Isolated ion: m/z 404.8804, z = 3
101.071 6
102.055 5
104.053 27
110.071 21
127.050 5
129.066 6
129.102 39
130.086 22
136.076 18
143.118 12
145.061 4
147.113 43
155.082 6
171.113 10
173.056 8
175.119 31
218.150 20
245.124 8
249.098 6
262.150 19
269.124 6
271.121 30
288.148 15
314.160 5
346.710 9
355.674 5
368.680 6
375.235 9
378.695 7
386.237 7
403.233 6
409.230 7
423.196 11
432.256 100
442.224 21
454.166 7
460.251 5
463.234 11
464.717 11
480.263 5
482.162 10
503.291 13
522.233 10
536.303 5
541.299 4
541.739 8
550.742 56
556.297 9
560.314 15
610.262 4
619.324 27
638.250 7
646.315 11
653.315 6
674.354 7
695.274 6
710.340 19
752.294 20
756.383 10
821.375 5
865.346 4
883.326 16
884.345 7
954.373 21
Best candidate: MRPGPNGAGLSR
How sure: almost certain
PTMs: none
Calculated mass: 1211.6193 Da
Precursor error: +0.0 ppm
Explained intensity: 39%
Bond coverage: 10 of 11
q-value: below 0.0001
Measured neutral mass: 1211.619 Da
Residues whose order the peaks leave open: P3-G4
Marked peaks: 175.12: y1; 262.15: y2; 375.24: y3; 432.26: y4; 503.29: y5; 560.31: y6; 674.35: y7; 541.30: y11^2+; 288.15: b2; 442.22: b4; 653.32: b6; 710.34: b7; 355.67: b7^2+; 245.12: y2-17; 271.12: b2-17; 821.38: b9-17; 269.12: internal GPN; 423.20: internal PGPNG; 104.05: imm M

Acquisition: Protein digestion was performed with trypsin. Acquisition: HCD on Orbitrap Exploris 480.